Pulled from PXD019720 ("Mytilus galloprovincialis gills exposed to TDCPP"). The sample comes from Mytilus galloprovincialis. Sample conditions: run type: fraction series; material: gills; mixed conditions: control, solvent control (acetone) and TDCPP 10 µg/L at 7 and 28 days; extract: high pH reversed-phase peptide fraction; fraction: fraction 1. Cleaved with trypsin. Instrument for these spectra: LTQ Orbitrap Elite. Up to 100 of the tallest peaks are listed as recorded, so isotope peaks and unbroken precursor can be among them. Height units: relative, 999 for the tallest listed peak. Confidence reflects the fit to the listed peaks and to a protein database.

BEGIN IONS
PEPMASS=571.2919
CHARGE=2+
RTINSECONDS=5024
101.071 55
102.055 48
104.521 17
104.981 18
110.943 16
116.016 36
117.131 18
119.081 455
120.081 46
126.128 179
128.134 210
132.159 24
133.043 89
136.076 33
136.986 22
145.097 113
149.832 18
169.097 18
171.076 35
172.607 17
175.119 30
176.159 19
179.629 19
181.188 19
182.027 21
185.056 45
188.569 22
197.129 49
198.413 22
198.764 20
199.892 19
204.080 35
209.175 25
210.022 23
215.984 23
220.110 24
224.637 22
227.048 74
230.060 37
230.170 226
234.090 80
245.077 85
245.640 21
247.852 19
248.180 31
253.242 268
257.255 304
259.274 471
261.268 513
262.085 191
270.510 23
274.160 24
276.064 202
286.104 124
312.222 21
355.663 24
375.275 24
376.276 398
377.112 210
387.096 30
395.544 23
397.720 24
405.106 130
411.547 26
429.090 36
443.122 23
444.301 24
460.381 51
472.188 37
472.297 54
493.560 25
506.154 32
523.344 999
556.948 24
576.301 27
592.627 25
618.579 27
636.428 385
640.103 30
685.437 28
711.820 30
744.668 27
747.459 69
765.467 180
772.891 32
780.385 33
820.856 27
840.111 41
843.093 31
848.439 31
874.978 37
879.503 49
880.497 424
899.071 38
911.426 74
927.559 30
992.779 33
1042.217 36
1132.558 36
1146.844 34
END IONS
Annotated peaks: immonium E = 102.055, immonium F = 120.081, tag reporter = 126.128, tag reporter = 128.134, immonium C(cam) = 133.043, whole tag = 230.170, a2+ = 234.090, b2+ = 262.085, y1+ = 376.276, b3+ = 377.112, int C[+57.0215]DE-H2O = 387.096, int C[+57.0215]DE = 405.106, b4+ = 506.154, y2+ = 523.344, y3+ = 636.428, y4-H2O+ = 747.459, y4+ = 765.467, y5+ = 880.497
Proposed peptides:
#1 TC[+57.0215]DEIFK[+229.1629] - 0.95
Mods: carbamidomethylation on C2 and a TMT 6/10/11-plex tag on K7; Formula: C47[13C]4H81N10[15N]O16S; Monoisotopic mass: 1140.5688 Da; Precursor mass error: +0.4 ppm; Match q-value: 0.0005; Protein match: Fibrillin 1 (MGAL_10B052405, A0A8B6FCU4); Organism: Mytilus galloprovincialis; Precursor neutral mass: 1140.569 Da; Order not shown by the fragments: T1-C2